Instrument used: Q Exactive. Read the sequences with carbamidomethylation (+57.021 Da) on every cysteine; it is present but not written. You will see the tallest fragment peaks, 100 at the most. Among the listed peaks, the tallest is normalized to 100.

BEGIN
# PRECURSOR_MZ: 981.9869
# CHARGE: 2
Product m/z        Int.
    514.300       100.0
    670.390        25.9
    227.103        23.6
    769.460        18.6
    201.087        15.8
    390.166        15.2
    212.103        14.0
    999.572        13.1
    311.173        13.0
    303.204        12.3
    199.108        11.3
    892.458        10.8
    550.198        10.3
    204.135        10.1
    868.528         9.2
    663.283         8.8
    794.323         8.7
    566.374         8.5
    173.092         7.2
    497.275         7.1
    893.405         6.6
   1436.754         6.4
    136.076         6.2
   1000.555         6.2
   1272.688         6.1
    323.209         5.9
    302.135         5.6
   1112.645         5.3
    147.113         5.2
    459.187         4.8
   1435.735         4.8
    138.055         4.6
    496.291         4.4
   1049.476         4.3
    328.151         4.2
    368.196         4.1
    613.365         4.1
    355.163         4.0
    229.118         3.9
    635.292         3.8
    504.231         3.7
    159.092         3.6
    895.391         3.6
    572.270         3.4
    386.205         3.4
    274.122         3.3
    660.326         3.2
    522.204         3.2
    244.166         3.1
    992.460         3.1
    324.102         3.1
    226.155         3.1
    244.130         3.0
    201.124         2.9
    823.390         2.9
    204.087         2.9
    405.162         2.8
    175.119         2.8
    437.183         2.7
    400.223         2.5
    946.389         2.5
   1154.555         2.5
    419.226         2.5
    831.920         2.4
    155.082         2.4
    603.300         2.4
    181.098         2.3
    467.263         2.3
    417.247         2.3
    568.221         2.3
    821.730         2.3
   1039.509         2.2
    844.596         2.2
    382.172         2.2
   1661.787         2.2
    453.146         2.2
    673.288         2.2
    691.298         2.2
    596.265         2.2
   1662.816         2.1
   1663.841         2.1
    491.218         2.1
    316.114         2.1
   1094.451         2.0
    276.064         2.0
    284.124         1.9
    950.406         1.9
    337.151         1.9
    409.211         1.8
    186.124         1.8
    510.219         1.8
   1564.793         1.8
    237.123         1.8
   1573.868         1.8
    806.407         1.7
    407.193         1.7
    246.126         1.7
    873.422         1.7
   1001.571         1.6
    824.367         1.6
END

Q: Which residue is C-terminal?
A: Lysine, written K.

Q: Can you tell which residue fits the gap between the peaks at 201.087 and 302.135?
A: A residue mass of 101.048, that of threonine (T), matches the observed gap of 101.048.

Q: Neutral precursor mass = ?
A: 1961.959 Da, the result of (m/z minus 1.00728) times 2.

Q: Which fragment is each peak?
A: 147.113 y1, 204.135 y2, 303.204 y3, 417.247 y4, 514.300 y5, 613.365 y6, 670.390 y7, 769.460 y8, 868.528 y9, 999.572 y10, 1112.645 y11, 1272.688 y12, 1435.735 y13, 1564.793 y14, 201.087 b2, 302.135 b3, 691.298 b6, 186.124 y2-H2O, 400.223 y4-NH3, 497.275 y5-NH3, 284.124 b3-H2O, 510.219 b5-H2O, 673.288 b6-H2O, 946.389 b8-H2O, 173.092 a2, 181.098 internal TP-H2O, 199.108 internal TP, 212.103 internal PN, 227.103 internal PE, 246.126 internal CI-CO, 274.122 internal CI, 311.173 internal VPN, 324.102 internal YC, 328.151 internal ETP, 368.196 internal GVPN, 390.166 internal PEY, 405.162 internal CIM, 437.183 internal YCI, 453.146 internal EYC, 491.218 internal TPEY, 504.231 internal CIMV, 550.198 internal PEYC, 568.221 internal YCIM, 663.283 internal PEYCI, 794.323 internal PEYCIM, 136.076 imm. Y, 1436.754 y13 13C

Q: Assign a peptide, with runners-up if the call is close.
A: AETPEYCIMVVGVPNVGK [almost certain]

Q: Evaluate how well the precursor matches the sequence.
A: The calculated m/z equals 981.9868; accordingly, the error equals +0.1 ppm.

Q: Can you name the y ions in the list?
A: y1, y2, y3, y4, y5, y6, y7, y8, y9, y10, y11, y12, y13 and y14.